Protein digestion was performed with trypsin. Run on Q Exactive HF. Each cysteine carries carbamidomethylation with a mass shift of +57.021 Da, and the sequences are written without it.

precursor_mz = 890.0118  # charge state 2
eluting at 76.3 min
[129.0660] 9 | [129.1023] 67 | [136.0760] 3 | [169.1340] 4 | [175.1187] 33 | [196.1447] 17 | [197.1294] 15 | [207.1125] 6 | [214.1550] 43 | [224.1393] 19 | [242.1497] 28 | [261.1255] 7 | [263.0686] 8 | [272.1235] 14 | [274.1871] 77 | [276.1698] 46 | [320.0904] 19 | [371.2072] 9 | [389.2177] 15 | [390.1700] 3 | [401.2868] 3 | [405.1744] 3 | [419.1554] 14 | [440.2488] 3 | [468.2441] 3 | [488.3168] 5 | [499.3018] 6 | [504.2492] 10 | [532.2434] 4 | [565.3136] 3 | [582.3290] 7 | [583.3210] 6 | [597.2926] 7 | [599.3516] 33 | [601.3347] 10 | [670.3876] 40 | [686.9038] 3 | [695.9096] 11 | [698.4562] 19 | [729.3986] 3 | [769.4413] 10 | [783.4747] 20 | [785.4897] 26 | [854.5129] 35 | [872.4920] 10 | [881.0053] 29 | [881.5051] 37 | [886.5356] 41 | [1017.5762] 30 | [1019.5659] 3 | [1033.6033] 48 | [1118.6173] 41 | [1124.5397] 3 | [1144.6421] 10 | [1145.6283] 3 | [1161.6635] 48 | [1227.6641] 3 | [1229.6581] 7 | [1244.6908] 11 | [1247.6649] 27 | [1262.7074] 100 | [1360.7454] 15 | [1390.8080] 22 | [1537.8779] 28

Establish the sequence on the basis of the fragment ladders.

For precursor m/z 890.0118 and charge 2+: neutral mass 1778.009 Da.

Stepping through the y ions from the C-terminus, beginning from water plus a proton (19.018):
y1 175.1187: +156.1009 = R
y3 401.2868: +226.1681 = possibly L/I + L/I
y4 488.3168: +87.0300 = S
y6 698.4562: +210.1394 = a gap (could be L/I + P, in either order)
y7 785.4897: +87.0335 = S
y8 886.5356: +101.0459 = T
y9 1033.6033: +147.0677 = F
y10 1161.6635: +128.0602 = Q
y11 1262.7074: +101.0439 = T
y12 1390.8080: +128.1006 = K
y13 1537.8779: +147.0699 = F
Between the last y ion and the whole peptide (MH+): 241.14 = a gap (could be L/I + Q, in either order)

Reading the b ions from the N-terminus, with a proton (1.007) as the start:
b2 242.1497: +241.1424 = a gap (could be L/I + Q, in either order)
b3 389.2177: +147.0680 = F

Reading, N- to C-terminus: <241.1424>FKTQFTS<210.1394>S<226.1681>R (unresolved stretches are given as masses).

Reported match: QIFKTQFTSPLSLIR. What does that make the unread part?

The gap of 241.1424 is QI, calculated 241.143.
The gap of 210.1394 is PL, calculated 210.137.
The gap of 226.1681 is LI, calculated 226.168.
Its calculated mass is 1778.009 Da, and the precursor gives 1778.009.

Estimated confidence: near certain
Assigned peaks: y1+ (175.1187), a2+ (214.1550), b2-H2O+ (224.1393), b2+ (242.1497), FK internal (276.1698), b3-H2O+ (371.2072), b3+ (389.2177), y3+ (401.2868), y4+ (488.3168), b4-H2O+ (499.3018), b5-NH3+ (601.3347), y12-H2O++ (686.9038), y12++ (695.9096), y6+ (698.4562), b6-NH3+ (729.3986), y13++ (769.4413), y7+ (785.4897), precursor-H2O++ (881.0053), precursor-NH3++ (881.5051), y8+ (886.5356), y9+ (1033.6033), y10-NH3+ (1144.6421), y10+ (1161.6635), y11-H2O+ (1244.6908), y11+ (1262.7074), y12+ (1390.8080), y13+ (1537.8779)